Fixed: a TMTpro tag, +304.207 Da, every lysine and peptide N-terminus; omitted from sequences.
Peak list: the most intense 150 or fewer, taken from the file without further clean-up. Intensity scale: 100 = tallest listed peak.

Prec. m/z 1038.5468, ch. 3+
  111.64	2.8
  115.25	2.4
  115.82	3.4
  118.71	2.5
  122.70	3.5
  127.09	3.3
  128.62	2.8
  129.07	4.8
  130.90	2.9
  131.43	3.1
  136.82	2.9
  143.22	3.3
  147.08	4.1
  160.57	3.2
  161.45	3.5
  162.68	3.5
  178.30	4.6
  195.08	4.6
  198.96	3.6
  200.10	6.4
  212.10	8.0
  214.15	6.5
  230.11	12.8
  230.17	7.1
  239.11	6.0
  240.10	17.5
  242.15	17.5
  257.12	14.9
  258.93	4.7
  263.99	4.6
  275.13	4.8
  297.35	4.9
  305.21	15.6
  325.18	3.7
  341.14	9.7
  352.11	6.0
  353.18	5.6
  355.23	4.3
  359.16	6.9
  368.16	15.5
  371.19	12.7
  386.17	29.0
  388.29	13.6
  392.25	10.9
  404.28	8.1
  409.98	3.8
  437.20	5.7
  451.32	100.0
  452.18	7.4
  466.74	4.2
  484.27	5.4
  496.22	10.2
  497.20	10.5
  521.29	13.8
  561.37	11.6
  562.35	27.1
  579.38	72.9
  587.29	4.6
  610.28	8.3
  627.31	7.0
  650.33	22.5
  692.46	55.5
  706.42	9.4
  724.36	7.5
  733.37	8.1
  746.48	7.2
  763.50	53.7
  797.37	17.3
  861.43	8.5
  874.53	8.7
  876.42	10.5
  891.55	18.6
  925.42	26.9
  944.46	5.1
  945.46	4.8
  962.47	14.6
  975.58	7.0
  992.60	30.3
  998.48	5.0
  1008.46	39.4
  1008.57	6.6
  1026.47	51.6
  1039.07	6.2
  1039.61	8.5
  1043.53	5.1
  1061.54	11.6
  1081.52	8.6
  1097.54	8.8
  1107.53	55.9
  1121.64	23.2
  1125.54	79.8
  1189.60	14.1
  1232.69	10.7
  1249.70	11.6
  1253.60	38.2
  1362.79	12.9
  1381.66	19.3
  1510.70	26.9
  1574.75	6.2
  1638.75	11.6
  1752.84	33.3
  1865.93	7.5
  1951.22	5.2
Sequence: SEEM[Oxidation]QTVQQEQILQETQALQK - firm, 99%
Molecular formula: C119[13C]14H223N31[15N]4O47S
Monoisotopic mass: 3112.6207 Da
Error: -0.7 ppm
From protein: Plectin (Plec, Q9QXS1)
Residues: 2618-2638
Taxon: Mus musculus
Measured neutral mass: 3112.619 Da
Explained peaks: y1 (451.32), b7 (1125.54), y2 (579.38), b7-H2O (1107.53), y3 (692.46), y4 (763.50), b6 (1026.47), b6-H2O (1008.46), b8 (1253.60), y6 (992.60), internal-QQE (386.17), y2-NH3 (562.35), b10 (1510.70), b5 (925.42), y7 (1121.64), b3 (650.33), b9 (1381.66), y5 (891.55), internal-QI (242.15), b4 (797.37), cleaved tag (305.21), internal-QQE-H2O (368.16), internal-QQ (257.12), b6-CH4SO (962.47), b8-CH4SO (1189.60), b2 (521.29), y9 (1362.79), internal-QT (230.11), internal-EQI (371.19), b7-CH4SO (1061.54), b11 (1638.75), y2-H2O (561.37), y8 (1249.70), b1 (392.25), internal-QET-H2O (341.14), a7 (1097.54), y5-NH3 (874.53), b5-CH4SO (861.43), b4-CH4SO (733.37), internal-QT-H2O (212.10), y4-NH3 (746.48), y6-NH3 (975.58), internal-QET (359.16), internal-QI-CO (214.15), internal-QA (200.10), b11-CH4SO (1574.75), internal-EQI-H2O (353.18), internal-EQIL (484.27), internal-QIL (355.23)

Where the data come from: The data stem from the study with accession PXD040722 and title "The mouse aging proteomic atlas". Taxonomy: Mus musculus. Sample conditions: strain: C57BL/6J; genotype: wild type; mixed in run: ages 6, 15, 24 and 30 months. Protease: trypsin. Data were collected on Orbitrap Fusion Lumos.